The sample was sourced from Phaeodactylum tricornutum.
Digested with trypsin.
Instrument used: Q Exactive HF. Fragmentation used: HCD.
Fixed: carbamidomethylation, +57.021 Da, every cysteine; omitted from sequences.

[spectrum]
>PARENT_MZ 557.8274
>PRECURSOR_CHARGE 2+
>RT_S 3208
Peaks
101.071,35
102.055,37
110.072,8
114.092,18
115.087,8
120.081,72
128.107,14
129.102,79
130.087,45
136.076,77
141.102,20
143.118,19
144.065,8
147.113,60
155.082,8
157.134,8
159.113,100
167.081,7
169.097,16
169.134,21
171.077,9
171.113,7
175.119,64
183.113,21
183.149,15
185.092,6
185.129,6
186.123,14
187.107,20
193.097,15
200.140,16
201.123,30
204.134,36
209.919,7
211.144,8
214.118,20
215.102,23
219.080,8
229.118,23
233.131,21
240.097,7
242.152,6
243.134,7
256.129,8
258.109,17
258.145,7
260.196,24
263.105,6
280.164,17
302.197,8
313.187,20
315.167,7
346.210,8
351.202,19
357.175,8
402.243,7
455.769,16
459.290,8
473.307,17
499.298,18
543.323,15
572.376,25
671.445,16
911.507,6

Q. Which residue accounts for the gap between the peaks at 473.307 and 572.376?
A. Measured gap 99.069 versus residue mass 99.068: a match to valine (V).

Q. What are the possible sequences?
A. SVQEVVNVLK
Confidence: 0.99

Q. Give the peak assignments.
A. 101.07: Imm-Q | 102.06: Imm-E | 129.10: y1-H2O | 130.09: y1-NH3 | 147.11: y1 | 159.11: a2 | 169.10: b2-H2O | 187.11: b2 | 260.20: y2 | 313.19: internal VVN | 315.17: b3 | 357.18: internal VQE | 455.77: y8-H2O++ | 473.31: y4 | 572.38: y5 | 671.45: y6

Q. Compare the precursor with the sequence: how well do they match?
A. The calculated m/z is 557.8270, so the error is +0.8 ppm.

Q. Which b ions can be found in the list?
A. b2 and b3.